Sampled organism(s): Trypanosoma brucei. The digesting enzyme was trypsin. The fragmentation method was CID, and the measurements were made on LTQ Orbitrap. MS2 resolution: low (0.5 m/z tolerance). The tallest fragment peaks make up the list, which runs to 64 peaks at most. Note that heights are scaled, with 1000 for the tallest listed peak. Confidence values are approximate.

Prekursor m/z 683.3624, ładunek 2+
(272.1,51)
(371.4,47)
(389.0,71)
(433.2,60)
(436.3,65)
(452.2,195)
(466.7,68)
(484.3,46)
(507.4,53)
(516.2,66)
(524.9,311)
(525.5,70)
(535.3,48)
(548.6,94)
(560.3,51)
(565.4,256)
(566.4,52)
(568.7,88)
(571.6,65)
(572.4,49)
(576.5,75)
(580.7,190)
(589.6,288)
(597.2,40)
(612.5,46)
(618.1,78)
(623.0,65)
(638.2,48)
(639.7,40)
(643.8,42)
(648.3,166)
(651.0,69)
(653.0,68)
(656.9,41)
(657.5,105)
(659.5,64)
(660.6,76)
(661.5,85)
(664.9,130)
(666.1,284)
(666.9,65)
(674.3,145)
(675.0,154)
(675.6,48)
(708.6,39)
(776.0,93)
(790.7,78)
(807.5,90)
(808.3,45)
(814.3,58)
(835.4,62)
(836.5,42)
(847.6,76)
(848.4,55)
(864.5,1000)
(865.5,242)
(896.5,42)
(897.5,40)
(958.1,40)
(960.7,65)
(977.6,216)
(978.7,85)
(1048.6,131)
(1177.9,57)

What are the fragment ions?
y3	452.2
y4	565.4
y6	807.5
y7	864.5
y8	977.6
y9	1048.6
y9 2+	524.9
y10 2+	589.6
y2-NH3	272.1
y7-NH3	847.6
b5-H2O	484.3
b9-H2O	896.5
p-H2O 2+	674.3
y4 M+1	566.4
y6 M+1	808.3
y7 M+1	865.5
y8 M+1	978.7

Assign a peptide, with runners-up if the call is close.
1. STEALGNKLYNR | 99%

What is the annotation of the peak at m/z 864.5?
mz=864.5; ion=y7; description=the last 7 residues (GNKLYNR), charge 1+

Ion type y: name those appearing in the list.
y3, y4, y6, y7, y8, y9 and y10.

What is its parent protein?
Prolyl endopeptidase (Tb10.6k15.2520, Q38AG2), residues 54 to 65.

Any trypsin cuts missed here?
1 altogether: after K8.